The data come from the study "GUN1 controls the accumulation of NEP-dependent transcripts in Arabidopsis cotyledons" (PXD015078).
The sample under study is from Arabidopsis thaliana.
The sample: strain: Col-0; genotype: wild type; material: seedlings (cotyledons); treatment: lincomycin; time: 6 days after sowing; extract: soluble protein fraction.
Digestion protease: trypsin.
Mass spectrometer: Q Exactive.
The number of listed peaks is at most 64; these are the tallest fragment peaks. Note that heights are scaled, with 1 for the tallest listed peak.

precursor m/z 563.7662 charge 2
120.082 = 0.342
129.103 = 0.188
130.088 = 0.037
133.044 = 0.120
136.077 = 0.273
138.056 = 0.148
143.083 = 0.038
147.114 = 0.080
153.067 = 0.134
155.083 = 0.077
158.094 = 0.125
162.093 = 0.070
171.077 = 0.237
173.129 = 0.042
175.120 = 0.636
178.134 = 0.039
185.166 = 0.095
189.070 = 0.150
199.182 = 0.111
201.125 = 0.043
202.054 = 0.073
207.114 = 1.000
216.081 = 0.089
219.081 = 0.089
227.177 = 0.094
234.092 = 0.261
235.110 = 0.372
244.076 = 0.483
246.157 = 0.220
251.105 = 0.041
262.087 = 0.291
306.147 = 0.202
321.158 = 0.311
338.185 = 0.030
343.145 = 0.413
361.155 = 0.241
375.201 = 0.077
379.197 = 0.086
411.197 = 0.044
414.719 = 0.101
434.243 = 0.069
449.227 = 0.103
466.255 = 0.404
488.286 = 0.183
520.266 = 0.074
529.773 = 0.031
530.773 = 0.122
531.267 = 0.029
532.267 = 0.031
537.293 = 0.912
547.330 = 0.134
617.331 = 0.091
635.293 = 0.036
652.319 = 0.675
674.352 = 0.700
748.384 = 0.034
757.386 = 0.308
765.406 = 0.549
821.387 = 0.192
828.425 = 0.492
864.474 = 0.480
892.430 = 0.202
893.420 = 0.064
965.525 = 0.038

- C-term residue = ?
  Arginine, R.

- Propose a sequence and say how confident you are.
  SFAM[Oxidation]GELEAR
Reliability: 99%

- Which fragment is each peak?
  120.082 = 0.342 [Imm-F]
129.103 = 0.188 [unknown]
130.088 = 0.037 [unknown]
133.044 = 0.120 [unknown]
136.077 = 0.273 [unknown]
138.056 = 0.148 [unknown]
143.083 = 0.038 [unknown]
147.114 = 0.080 [unknown]
153.067 = 0.134 [unknown]
155.083 = 0.077 [unknown]
158.094 = 0.125 [y1-17]
162.093 = 0.070 [unknown]
171.077 = 0.237 [unknown]
173.129 = 0.042 [unknown]
175.120 = 0.636 [y1]
178.134 = 0.039 [unknown]
185.166 = 0.095 [unknown]
189.070 = 0.150 [unknown]
199.182 = 0.111 [unknown]
201.125 = 0.043 [unknown]
202.054 = 0.073 [unknown]
207.114 = 1.000 [a2]
216.081 = 0.089 [unknown]
219.081 = 0.089 [unknown]
227.177 = 0.094 [unknown]
234.092 = 0.261 [unknown]
235.110 = 0.372 [b2]
244.076 = 0.483 [unknown]
246.157 = 0.220 [y2]
251.105 = 0.041 [unknown]
262.087 = 0.291 [unknown]
306.147 = 0.202 [b3]
321.158 = 0.311 [unknown]
338.185 = 0.030 [unknown]
343.145 = 0.413 [unknown]
361.155 = 0.241 [unknown]
375.201 = 0.077 [y3]
379.197 = 0.086 [y7-64^2]
411.197 = 0.044 [y7^2]
414.719 = 0.101 [unknown]
434.243 = 0.069 [unknown]
449.227 = 0.103 [unknown]
466.255 = 0.404 [unknown]
488.286 = 0.183 [y4]
520.266 = 0.074 [unknown]
529.773 = 0.031 [unknown]
530.773 = 0.122 [unknown]
531.267 = 0.029 [unknown]
532.267 = 0.031 [unknown]
537.293 = 0.912 [unknown]
547.330 = 0.134 [unknown]
617.331 = 0.091 [y5]
635.293 = 0.036 [unknown]
652.319 = 0.675 [unknown]
674.352 = 0.700 [y6]
748.384 = 0.034 [unknown]
757.386 = 0.308 [y7-64]
765.406 = 0.549 [unknown]
821.387 = 0.192 [y7]
828.425 = 0.492 [y8-64]
864.474 = 0.480 [unknown]
892.430 = 0.202 [y8]
893.420 = 0.064 [unknown]
965.525 = 0.038 [unknown]

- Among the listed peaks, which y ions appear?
  y1, y2, y3, y4, y5, y6, y7 and y8.

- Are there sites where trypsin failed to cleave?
  None.

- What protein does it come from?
  ATP-dependent Clp protease ATP-binding subunit CLPT2, chloroplastic (CLPT2, Q8GW78), residues 101 to 110; number of other genes with the same peptide: 4.